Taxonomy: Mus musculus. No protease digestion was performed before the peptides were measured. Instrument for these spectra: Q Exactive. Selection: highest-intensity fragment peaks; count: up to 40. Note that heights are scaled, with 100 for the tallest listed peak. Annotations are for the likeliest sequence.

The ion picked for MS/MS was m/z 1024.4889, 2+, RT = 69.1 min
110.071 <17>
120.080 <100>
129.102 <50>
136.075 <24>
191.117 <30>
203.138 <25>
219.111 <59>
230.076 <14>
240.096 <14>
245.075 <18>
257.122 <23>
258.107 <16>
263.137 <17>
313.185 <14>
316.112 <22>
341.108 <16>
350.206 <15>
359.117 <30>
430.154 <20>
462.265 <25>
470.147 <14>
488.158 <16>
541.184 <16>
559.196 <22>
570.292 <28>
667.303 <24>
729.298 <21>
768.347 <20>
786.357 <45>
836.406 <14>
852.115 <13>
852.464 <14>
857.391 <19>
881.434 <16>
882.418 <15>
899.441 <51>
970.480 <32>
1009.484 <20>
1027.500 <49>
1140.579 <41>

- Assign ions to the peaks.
  y2: 203.138
y3: 350.206
b3: 313.185
b7: 786.357
b8: 899.441
b9: 970.480
b10: 1027.500
b11: 1140.579
b7-H2O: 768.347
b8-H2O: 881.434
b8-NH3: 882.418
b10-H2O: 1009.484
internal-AF-CO: 191.117
internal-AF: 219.111
internal-ND: 230.076
internal-QE-H2O: 240.096
internal-DE: 245.075
internal-QQ: 257.122
internal-QE: 258.107
internal-DEA: 316.112
internal-END-H2O: 341.108
internal-END: 359.117
internal-NDEA: 430.154
internal-ENDE: 488.158
immonium F: 120.080

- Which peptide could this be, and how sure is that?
  LAQQESEIAGIENDEAFAI
Certainty: 90%

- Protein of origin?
  Clathrin light chain A (Clta, O08585), residues 36 to 54.

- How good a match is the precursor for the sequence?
  Theory gives m/z 1024.4946; the error is then -5.5 ppm.

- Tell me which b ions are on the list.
  b3, b7, b8, b9, b10 and b11.